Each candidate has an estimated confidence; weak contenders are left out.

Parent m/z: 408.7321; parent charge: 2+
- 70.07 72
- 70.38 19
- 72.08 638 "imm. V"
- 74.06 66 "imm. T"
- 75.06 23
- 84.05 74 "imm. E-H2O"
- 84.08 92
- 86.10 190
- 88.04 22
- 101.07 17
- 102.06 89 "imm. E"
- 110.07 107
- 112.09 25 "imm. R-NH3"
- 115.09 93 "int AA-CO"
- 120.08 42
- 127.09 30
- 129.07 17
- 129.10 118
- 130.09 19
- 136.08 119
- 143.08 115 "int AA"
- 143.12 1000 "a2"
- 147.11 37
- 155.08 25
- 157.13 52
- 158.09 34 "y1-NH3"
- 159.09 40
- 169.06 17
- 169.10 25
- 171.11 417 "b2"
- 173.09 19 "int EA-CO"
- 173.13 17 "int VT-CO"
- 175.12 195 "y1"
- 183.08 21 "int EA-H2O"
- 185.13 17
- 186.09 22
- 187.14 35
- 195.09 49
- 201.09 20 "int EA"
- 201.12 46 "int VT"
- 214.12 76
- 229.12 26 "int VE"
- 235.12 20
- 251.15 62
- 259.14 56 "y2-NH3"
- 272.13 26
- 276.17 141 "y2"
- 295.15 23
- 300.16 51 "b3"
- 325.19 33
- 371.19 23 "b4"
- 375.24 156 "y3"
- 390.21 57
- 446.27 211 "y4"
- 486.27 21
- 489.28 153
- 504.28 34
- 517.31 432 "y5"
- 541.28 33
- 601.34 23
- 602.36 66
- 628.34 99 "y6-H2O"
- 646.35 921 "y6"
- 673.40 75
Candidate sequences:
* AVEAAVTR - very strong, 99%
PTMs: none | Theoretical neutral mass: 815.4501 Da | Intensity explained: 72% | Cleavages seen: 6 of 7 | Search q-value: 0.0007 | Source protein: DnaA initiator-associating protein DiaA (diaA, A0A0M2GBM8) | Organism: Enterobacter cloacae | Order not shown by the fragments: A1-V2

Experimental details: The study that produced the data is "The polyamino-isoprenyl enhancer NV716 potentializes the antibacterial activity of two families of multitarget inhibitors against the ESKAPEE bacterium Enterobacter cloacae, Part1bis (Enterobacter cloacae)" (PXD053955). The sample is from Enterobacter cloacae. Recorded for this sample: strain: ATCC 23355; material: cell lysate; extract: streptavidin enrichment of click-labelled proteins. For digestion, trypsin was used. Data were collected on Q Exactive Plus. Note that fragments of known charge are reported as if singly charged.